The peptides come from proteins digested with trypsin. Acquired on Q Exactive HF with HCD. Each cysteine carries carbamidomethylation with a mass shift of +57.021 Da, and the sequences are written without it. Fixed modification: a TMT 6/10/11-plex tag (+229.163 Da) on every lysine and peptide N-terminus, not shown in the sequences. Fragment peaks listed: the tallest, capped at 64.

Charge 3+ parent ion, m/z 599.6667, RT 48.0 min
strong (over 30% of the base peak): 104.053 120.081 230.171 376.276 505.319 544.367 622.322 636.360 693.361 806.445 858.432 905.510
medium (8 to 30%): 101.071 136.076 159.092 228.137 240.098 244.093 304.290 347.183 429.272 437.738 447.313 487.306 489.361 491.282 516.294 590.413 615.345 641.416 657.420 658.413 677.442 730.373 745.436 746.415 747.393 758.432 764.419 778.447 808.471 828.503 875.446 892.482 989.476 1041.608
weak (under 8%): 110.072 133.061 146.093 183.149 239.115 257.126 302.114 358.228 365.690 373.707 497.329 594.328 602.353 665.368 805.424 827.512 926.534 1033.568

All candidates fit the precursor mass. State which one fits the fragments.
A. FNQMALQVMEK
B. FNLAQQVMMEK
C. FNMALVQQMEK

C - FNMALVQQMEK. Counting the matched b and y ions gives 4 for A, 4 for B and 11 for C.

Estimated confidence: 99%
Explained peaks: 376.276 y1; 505.319 y2; 636.360 y3; 764.419 y4; 892.482 y5; 491.282 b2; 622.322 b3; 693.361 b4; 806.445 b5; 905.510 b6; 1033.568 b7; 487.306 y2-H2O; 746.415 y4-H2O; 747.393 y4-NH3; 373.707 y4-H2O++; 875.446 y5-NH3; 437.738 y5-H2O++; 594.328 a3; 665.368 a4; 778.447 a5; 228.137 int. VQ; 257.126 int. QQ; 101.071 Imm-Q; 104.053 Imm-M; 120.081 Imm-F; 230.171 whole tag